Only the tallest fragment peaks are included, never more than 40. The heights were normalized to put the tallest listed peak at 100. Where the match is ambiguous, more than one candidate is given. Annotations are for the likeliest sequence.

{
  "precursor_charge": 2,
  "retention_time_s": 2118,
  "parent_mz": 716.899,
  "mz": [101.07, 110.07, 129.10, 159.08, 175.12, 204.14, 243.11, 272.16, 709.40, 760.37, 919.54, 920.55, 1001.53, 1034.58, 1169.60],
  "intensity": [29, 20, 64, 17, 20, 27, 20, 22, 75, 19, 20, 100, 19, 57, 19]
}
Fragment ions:
204.14 y2 +GK
709.40 y7
919.54 y9 +PL
159.08 b2 +TG
272.16 b3 +L
129.10 y1-18
101.07 Q immonium
110.07 H immonium
Sequence: TGLQNPLPSHALGK
Confidence in the match: 0.90
Modified residues: none
Calculated mass: 1431.7834 Da
Intensity explained: 52%
Measured neutral mass: 1431.783 Da
Residues whose order the peaks leave open: T1-G2, Q4-N5, P6-L7, P8-L12, G13-K14

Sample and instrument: Sample: Microbacterium sp. Sample conditions: strain: HG3. The proteins had been digested by trypsin. The spectra were recorded on Q Exactive HF.